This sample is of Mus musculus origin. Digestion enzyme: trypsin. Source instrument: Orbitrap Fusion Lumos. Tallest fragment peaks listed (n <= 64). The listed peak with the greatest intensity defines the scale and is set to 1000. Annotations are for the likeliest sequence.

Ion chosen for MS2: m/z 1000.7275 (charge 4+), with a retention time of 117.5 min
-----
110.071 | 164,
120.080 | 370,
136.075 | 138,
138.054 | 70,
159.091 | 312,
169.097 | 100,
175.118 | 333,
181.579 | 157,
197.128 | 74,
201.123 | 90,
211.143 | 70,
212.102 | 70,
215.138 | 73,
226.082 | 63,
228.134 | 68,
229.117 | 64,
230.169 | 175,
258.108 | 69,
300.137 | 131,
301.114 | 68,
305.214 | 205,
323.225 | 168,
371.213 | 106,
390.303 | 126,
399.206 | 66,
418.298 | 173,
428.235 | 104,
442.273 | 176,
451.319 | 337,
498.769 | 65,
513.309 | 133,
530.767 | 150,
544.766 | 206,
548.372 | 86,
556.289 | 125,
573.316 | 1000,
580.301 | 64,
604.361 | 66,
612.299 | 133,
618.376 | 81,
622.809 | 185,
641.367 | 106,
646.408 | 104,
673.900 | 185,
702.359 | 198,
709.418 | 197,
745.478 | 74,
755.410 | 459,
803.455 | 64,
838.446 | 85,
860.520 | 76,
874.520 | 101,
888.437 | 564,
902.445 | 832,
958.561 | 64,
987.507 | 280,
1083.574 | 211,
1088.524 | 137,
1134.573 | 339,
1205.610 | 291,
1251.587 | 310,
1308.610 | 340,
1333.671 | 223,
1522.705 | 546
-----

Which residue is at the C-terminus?
R (arginine).

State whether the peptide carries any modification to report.
Yes, a TMTpro tag on the N-terminus and oxidation on M6.

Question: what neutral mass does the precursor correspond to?
3998.881 Da, from (m/z − 1.00728) × 4.

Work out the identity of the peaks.
573.316: y5, 902.445: b6, 888.437: y7, 1522.705: b11, 755.410: b5, 120.080: Imm-F, 1308.610: b9, 1134.573: y9, 175.118: y1, 159.091: Imm-W, 1251.587: b8, 1205.610: y10, 987.507: y8, 1333.671: y11, 544.766: b7^2, 305.214: cleaved tag, 702.359: y6, 442.273: b1, 110.071: Imm-H, 136.075: Imm-Y, 1088.524: b7, 513.309: b2, 300.137: int. PAM, 556.289: y5-NH3, 641.367: b3, 169.097: int. PA, 201.123: int. DI-CO, 838.446: b6-CH4SO, 228.134: int. IN, 301.114: int. ADN, 399.206: int. PAMV, 229.117: int. DI

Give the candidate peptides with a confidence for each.
[TMTpro]-HAQGGM[Oxidation]WYGVDINNENIADNFQAFVWEPAMVR
Match probability: 99%

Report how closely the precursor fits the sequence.
Calc. m/z 1000.7271, error +0.4 ppm.

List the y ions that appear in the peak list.
y1, y5, y6, y7, y8, y9, y10 and y11.

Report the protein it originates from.
T-complex protein 1 subunit eta (Cct7, P80313), residues 468 to 499.